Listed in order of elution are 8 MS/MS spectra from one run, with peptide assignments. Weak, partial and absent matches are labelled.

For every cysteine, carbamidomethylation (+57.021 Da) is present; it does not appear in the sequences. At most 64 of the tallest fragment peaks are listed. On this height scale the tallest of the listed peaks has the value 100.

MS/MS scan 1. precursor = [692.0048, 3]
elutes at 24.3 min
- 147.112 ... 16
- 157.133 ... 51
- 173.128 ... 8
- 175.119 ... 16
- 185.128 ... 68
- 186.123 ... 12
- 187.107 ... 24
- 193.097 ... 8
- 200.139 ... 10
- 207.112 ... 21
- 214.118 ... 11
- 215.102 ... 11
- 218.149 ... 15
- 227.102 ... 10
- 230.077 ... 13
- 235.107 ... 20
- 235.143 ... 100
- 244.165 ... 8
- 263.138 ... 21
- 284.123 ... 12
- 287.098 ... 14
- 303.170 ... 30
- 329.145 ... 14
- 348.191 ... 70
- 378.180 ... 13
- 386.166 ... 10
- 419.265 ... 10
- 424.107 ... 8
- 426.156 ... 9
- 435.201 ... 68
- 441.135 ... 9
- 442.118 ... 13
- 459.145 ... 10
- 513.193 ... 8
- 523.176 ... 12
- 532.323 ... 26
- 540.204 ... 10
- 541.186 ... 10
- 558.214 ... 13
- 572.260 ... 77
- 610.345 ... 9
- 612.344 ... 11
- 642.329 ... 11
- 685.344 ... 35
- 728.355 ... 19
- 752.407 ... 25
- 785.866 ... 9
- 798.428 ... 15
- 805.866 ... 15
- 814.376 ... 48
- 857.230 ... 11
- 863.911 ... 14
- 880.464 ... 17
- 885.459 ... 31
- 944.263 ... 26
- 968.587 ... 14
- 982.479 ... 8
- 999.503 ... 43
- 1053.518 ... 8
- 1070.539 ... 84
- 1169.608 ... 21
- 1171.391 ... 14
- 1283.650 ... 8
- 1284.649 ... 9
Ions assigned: y1 at 147.112, a2 at 157.133, b2 at 185.128, internal NV-CO at 186.123, y2-H2O at 200.139, internal AY-CO at 207.112, internal NV at 214.118, y2 at 218.149, internal N[Deamidated]N at 230.077, internal AY at 235.107, internal YV-CO at 235.143, internal YV at 263.138, internal GN[Deamidated]N at 287.098, internal N[Deamidated]NV at 329.145, b3 at 348.191, y3 at 378.180, internal GN[Deamidated]NV at 386.166, internal HGCA at 426.156, y4 at 435.201, y5 at 572.260, y12^2+ at 642.329, y6 at 685.344, y14^2+ at 728.355, y15^2+ at 785.866, y7 at 798.428, y16-NH3^2+ at 805.866, y16^2+ at 814.376, y17^2+ at 863.911, y8 at 885.459, y9-NH3 at 982.479, y9 at 999.503, y10-NH3 at 1053.518, y10 at 1070.539, y11 at 1169.608, y12 at 1283.650, y12 M+1 at 1284.649
Rank 1: LAYVGDGN[Deamidated]NVANSLLHGCAK
Probability: 0.90

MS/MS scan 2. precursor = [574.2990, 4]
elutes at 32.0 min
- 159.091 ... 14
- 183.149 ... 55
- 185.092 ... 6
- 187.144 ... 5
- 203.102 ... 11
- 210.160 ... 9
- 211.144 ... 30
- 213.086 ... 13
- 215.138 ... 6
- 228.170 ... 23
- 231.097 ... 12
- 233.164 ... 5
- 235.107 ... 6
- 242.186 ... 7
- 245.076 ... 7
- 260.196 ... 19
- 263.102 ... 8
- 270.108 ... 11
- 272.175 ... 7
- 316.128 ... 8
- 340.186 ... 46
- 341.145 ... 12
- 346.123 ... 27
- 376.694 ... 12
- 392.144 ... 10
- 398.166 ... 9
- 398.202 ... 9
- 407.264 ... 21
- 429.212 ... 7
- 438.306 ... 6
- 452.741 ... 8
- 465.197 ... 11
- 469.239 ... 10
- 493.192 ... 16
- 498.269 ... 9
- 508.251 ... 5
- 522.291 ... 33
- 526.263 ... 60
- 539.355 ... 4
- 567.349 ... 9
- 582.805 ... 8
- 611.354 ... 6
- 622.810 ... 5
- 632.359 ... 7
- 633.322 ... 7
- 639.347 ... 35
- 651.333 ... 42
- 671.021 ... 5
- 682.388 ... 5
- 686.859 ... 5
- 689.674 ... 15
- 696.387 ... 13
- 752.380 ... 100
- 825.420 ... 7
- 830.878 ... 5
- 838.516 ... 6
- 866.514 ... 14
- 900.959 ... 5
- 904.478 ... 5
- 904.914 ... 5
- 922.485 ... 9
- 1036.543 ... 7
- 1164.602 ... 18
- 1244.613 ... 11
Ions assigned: -
Rank 1: not identified

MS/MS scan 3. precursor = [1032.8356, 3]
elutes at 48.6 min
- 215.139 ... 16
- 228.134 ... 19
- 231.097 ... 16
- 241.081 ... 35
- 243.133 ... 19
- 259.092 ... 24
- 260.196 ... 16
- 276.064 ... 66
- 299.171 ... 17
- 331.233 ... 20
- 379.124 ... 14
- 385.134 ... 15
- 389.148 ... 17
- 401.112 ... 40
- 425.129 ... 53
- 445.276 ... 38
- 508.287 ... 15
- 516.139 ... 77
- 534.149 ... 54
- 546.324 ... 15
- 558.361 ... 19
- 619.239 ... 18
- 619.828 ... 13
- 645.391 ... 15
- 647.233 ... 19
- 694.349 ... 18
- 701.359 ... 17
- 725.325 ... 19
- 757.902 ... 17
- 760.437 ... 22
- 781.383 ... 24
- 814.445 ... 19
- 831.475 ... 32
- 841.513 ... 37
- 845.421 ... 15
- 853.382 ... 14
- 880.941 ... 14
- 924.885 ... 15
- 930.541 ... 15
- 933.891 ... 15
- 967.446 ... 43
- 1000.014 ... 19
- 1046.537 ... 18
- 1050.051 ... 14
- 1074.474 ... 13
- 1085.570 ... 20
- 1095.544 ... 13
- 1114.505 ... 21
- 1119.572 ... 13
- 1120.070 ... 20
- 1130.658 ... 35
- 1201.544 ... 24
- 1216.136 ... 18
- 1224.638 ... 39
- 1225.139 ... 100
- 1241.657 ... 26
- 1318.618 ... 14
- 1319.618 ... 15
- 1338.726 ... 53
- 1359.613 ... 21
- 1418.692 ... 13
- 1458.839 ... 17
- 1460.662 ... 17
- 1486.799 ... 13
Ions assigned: a2 at 231.097, b2-H2O at 241.081, b2 at 259.092, y2 at 260.196, internal INA at 299.171, y3 at 331.233, internal CDI at 389.148, b3-H2O at 401.112, y4 at 445.276, b4-H2O at 516.139, b4 at 534.149, y5 at 558.361, a5 at 619.239, b5 at 647.233, internal PIFHDD at 725.325, y7 at 760.437, y8-NH3 at 814.445, y8 at 831.475, b16-NH3^2+ at 924.885, y9 at 930.541, b19-NH3^2+ at 1074.474, y21^2+ at 1119.572, y21^2+ M+1 at 1120.070, y11 at 1130.658, y23^2+ at 1224.638, y23^2+ M+1 at 1225.139, y15 at 1458.839
Rank 1: EECDIPIFHDDQHGTAVVTVAAMINALK picked at isotope +2
Probability: 0.45
Could also be: EECDIPIFHDDQ[Deamidated]HGTAVVTVAAMINALK picked at isotope +1 - 0.40
The 1 Da shift has two readings: isotope or deamidation.

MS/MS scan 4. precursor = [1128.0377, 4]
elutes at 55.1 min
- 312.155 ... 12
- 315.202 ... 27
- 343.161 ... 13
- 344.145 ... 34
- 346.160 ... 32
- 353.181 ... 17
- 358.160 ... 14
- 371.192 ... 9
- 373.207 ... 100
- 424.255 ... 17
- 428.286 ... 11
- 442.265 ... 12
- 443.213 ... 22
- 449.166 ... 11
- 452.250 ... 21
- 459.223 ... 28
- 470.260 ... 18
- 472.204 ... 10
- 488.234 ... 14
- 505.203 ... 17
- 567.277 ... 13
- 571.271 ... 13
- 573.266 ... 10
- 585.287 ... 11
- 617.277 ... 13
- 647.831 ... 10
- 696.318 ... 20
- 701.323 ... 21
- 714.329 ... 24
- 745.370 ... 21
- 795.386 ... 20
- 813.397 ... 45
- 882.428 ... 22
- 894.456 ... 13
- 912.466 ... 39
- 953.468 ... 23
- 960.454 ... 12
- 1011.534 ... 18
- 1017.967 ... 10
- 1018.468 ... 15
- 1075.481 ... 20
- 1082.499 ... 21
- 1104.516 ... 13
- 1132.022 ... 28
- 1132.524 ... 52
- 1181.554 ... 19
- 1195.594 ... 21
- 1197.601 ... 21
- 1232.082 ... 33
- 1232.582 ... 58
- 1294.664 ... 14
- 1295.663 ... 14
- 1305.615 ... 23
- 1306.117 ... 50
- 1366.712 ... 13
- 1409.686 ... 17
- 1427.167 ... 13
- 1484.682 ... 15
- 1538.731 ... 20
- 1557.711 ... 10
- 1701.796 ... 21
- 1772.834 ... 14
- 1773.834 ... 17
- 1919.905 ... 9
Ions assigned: internal DPV at 312.155, internal AGVD at 343.161, internal VDE at 344.145, b4-H2O at 353.181, b4 at 371.192, y3 at 373.207, a5 at 442.265, internal VDEV at 443.213, internal DDFA at 449.166, b5-H2O at 452.250, internal DPVF at 459.223, b5 at 470.260, y4 at 488.234, internal FDNQ at 505.203, b6-H2O at 567.277, internal PVFDN at 573.266, b6 at 585.287, y5 at 617.277, y11^2+ at 647.831, b7-H2O at 696.318, internal PVFDNQ at 701.323, b7 at 714.329, y6 at 745.370, b8-H2O at 795.386, b8 at 813.397, y7 at 882.428, b9-H2O at 894.456, b9 at 912.466, y8 at 953.468, y16^2+ at 960.454, b10 at 1011.534, y17^2+ at 1017.967, y17^2+ M+1 at 1018.468, y18^2+ at 1075.481, y19^2+ at 1132.022, y19^2+ M+1 at 1132.524, y20^2+ at 1181.554, y10 at 1195.594, b12 at 1197.601, y21^2+ at 1232.082, y21^2+ M+1 at 1232.582, y22^2+ at 1305.615, y22^2+ M+1 at 1306.117, y12 at 1409.686, y13 at 1538.731, y26^2+ at 1557.711, y14 at 1701.796, y15 at 1772.834, y15 M+1 at 1773.834, y16 at 1919.905
Rank 1: ELAGVDEVVVADPVFDNQFTVIDDFAYEDVIEAHKEDPEK picked at isotope +2
Probability: 0.75
Could also be: ELAGVDEVVVADPVFDN[Deamidated]QFTVIDDFAYEDVIEAHKEDPEK picked at isotope +1 - 0.20
The 1 Da shift has two readings: isotope or deamidation.

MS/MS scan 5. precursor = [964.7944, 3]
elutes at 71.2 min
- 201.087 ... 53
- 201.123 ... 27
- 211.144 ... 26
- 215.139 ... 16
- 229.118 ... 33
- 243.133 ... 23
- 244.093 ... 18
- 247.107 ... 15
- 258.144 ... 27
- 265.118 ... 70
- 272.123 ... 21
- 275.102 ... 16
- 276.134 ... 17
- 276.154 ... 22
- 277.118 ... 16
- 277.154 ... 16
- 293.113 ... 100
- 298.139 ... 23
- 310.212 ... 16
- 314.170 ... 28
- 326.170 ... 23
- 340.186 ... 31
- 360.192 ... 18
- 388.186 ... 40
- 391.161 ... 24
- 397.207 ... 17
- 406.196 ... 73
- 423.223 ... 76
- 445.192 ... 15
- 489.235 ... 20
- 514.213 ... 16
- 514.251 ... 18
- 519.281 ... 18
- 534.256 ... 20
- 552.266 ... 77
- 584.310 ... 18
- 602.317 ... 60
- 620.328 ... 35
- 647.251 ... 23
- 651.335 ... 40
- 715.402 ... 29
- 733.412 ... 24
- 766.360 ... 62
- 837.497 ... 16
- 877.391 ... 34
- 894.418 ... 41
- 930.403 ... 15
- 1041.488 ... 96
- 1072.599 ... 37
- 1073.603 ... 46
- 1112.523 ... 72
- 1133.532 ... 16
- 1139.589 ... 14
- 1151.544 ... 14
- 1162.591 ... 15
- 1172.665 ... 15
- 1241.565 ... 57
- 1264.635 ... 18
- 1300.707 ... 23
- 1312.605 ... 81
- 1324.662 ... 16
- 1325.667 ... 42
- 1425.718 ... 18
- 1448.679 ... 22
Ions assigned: internal AE at 201.087, internal LS at 201.123, internal LT at 215.139, internal LD at 229.118, internal EL at 243.133, internal QD at 244.093, y2-H2O at 258.144, a2 at 265.118, internal AEA at 272.123, b2-H2O at 275.102, internal FQ at 276.134, y2 at 276.154, internal EF at 277.118, internal YL at 277.154, b2 at 293.113, internal IAE at 314.170, y5^2+ at 326.170, b3-H2O at 388.186, internal FQD at 391.161, b3 at 406.196, y3 at 423.223, internal DSEL at 445.192, b4 at 519.281, y4-H2O at 534.256, y4 at 552.266, b5-H2O at 602.317, b5 at 620.328, y5 at 651.335, b6-H2O at 715.402, b6 at 733.412, y6 at 766.360, y7-NH3 at 877.391, y7 at 894.418, y8 at 1041.488, y9 at 1112.523, b10-H2O at 1133.532, b10 at 1151.544, y10 at 1241.565, b11 at 1264.635, y11 at 1312.605, b13-H2O at 1448.679
Rank 1: EYLLTLSDSELDSIAEAFQDVEFEK picked at isotope +1
Probability: 0.99

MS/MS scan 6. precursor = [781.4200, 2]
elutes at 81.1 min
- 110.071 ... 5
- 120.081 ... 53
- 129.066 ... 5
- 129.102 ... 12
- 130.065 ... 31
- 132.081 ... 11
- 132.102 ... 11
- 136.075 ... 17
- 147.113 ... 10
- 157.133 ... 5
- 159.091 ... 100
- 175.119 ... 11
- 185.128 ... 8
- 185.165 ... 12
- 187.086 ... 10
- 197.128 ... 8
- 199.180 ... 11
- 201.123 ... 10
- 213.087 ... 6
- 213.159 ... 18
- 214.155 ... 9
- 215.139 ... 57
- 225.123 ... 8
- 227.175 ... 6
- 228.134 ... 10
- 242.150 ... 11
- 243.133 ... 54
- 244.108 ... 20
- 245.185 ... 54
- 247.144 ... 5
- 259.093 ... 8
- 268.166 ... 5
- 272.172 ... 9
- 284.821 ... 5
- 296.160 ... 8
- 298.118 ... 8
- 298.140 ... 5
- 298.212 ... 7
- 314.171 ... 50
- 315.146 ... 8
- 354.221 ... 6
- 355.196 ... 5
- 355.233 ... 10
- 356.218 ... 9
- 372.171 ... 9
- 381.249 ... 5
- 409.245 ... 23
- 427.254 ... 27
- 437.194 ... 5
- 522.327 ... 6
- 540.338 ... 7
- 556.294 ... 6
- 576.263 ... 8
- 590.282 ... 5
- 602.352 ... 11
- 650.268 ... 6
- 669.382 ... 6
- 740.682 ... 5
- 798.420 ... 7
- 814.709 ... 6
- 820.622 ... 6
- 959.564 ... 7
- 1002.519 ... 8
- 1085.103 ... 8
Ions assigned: imm(F) at 120.081, y1 at 132.102, internal LA-CO at 157.133, imm(W) at 159.091, internal LA at 185.128, internal QL-CO at 214.155, a2 at 215.139, b2-H2O at 225.123, y2-H2O at 227.175, internal QL at 242.150, b2 at 243.133, internal GW at 244.108, y2 at 245.185, internal EE at 259.093, b3-H2O at 296.160, internal LAL at 298.212, b3 at 314.171, internal WQ at 315.146, y3-H2O at 355.233, y3-NH3 at 356.218, b4-H2O at 409.245, b4 at 427.254, b5-H2O at 522.327, b5 at 540.338, b6 at 669.382, b7 at 798.420, b9 at 1002.519
Rank 1: ELALLEEFGWQLI picked at isotope +1
Probability: 0.99

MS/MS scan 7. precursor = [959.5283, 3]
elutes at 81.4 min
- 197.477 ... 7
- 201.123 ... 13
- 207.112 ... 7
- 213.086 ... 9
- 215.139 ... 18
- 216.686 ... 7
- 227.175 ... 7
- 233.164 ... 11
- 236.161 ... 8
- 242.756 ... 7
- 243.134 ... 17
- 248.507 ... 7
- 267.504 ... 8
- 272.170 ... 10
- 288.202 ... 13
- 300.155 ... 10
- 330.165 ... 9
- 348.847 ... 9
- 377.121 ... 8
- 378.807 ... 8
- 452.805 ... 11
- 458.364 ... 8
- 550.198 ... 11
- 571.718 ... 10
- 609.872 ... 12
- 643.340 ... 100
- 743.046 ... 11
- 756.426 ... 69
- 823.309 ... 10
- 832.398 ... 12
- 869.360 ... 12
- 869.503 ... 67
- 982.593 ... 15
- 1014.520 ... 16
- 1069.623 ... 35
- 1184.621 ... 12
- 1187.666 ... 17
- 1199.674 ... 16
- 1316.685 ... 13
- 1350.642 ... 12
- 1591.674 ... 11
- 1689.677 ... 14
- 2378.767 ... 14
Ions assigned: internal SL at 201.123, internal TI at 215.139, internal LI at 227.175, internal LE at 243.134, y2 at 288.202, internal GLE at 300.155, internal IES at 330.165, y5 at 643.340, y6 at 756.426, y7 at 869.503, y8 at 982.593, y9 at 1069.623, b11 at 1187.666
Rank 1: SKFEALGLELVEFTIESLILPEELR picked at isotope +1
Probability: 0.90

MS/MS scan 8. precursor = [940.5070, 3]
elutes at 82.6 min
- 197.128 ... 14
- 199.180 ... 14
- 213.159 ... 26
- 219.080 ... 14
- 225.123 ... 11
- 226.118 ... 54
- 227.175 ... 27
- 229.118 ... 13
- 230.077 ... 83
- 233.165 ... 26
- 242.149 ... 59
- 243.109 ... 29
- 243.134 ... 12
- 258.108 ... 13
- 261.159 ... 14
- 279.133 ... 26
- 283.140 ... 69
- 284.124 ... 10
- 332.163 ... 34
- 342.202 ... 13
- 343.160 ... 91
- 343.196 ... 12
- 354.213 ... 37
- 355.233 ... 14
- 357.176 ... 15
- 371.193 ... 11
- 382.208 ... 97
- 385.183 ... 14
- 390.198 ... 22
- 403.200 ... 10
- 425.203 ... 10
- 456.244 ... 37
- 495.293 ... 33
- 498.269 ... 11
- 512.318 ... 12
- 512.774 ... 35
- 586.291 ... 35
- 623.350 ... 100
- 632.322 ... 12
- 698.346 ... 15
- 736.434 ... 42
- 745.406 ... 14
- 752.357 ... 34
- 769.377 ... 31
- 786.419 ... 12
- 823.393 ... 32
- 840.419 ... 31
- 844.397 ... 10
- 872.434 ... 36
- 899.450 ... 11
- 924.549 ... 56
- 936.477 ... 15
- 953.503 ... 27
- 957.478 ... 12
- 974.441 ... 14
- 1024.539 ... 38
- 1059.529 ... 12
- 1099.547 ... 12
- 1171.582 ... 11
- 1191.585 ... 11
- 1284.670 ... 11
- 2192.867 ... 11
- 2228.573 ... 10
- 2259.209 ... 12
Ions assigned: b2 at 230.077, internal PQG at 283.140, internal IAM[Oxidation] at 332.163, internal N[Deamidated]IL at 342.202, b3 at 343.160, internal LQL at 355.233, internal VPQG at 382.208, internal NQAA at 385.183, internal AIAM[Oxidation] at 403.200, b4 at 456.244, internal PQGVL at 495.293, internal PQGVLQ at 623.350, b6 at 698.346, b7-NH3 at 752.357, b7 at 769.377, b8-NH3 at 823.393, b8 at 840.419, y9 at 924.549, b9-NH3 at 936.477, b9 at 953.503, b10 at 1024.539, b11 at 1171.582
Rank 1: NN[Deamidated]ILNQAAIAM[Oxidation]LAQANQVPQGVLQLLG
Probability: 0.65
Could also be: N[Deamidated]NILNQAAIAM[Oxidation]LAQANQVPQGVLQLLG - 0.25
The doubt is over which residue is modified.

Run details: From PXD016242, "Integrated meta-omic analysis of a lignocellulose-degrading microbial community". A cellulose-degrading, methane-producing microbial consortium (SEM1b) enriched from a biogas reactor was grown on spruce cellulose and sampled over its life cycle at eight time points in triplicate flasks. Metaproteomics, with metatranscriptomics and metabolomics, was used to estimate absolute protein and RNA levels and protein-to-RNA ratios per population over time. Experimental condition: organism: SEM1b microbial consortium (Ruminiclostridium thermocellum, Coprothermobacter proteolyticus, Methanothermobacter thermautotrophicus and others); material: cells from culture; medium: spruce cellulose medium; time: 18 h. Digested with trypsin. The spectra come from Q Exactive, and fragmentation was by HCD.